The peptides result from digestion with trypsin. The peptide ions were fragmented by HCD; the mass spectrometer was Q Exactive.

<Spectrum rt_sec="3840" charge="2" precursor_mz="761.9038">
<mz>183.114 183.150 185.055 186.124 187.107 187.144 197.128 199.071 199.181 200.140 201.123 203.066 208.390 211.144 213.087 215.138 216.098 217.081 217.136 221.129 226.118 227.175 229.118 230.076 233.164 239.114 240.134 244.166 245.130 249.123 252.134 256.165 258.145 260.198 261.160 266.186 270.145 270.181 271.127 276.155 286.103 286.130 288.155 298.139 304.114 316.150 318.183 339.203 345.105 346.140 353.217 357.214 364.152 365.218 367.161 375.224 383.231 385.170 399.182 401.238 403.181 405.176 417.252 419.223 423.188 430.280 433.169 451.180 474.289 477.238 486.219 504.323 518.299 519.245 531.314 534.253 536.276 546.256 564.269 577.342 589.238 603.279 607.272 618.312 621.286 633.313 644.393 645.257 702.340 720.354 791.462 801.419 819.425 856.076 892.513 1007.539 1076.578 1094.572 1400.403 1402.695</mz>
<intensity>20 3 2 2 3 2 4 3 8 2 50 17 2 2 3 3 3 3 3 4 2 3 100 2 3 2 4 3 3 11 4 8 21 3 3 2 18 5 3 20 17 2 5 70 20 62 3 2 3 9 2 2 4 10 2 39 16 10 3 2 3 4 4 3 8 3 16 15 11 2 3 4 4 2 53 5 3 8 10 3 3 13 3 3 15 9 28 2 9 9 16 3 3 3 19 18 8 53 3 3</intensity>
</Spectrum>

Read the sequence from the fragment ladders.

At charge 2+, a precursor m/z of 761.9038 gives a neutral mass of 1521.793 Da.

Reading from the C-terminal end, the y series starts at water plus a proton (19.018):
y2 276.155: +257.137 = a gap, perhaps E + K, or R + T
y3 375.224: +99.069 = V
y4 474.289: +99.065 = V
y5 531.314: +57.025 = G
y6 644.393: +113.079 = L/I
y7 791.462: +147.069 = F
y8 892.513: +101.051 = T
y9 1007.539: +115.026 = D
y10 1094.572: +87.033 = S
What remains between the final y ion and the whole peptide (MH+)? 428.23 = residues not identified by this step

Here is the b series, read from the N-terminus and starting from a proton (1.007):
b2 229.118: +228.111 = a gap, perhaps D + L/I, or E + V, or M + P
b3 316.150: +87.032 = S

The complement of y 1094.572 lies 113.09 from b 316.150: L/I

Together the steps give [gap 228.111]SLSDTFLGVV[gap 257.137], with each open stretch written as its mass. I and L are not distinguished.

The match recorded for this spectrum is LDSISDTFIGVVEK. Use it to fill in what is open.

Gap 228.111 -> LD (228.111)
Gap 257.137 -> EK (257.138)
Calculated mass 1521.793 Da; observed 1521.793 Da.

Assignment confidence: secure, 99%
Matched peaks:
- 229.118: b2
- 298.139: b3-H2O
- 316.150: b3
- 1094.572: y10
- 531.314: y5
- 201.123: a2
- 375.224: y3
- 644.393: y6
- 258.145: y2-H2O
- 276.155: y2
- 304.114: int. SDT
- 892.513: y8
- 1007.539: y9
- 203.066: int. DS
- 286.103: int. SDT-H2O
- 791.462: y7
- 451.180: int. SDTF
- 474.289: y4
- 249.123: int. TF
- 346.140: int. DTF-H2O
- 256.165: int. GVV
- 288.155: a3
- 270.181: int. IGV
- 364.152: int. DTF
- 221.129: int. TF-CO
- 417.252: int. FIGV
- 261.160: int. FI
- 217.081: int. DT
- 233.164: int. FI-CO
- 199.071: int. DT-H2O
- 403.181: int. DSIS
- 318.183: int. FIG
- 357.214: y3-H2O
- 185.055: int. DS-H2O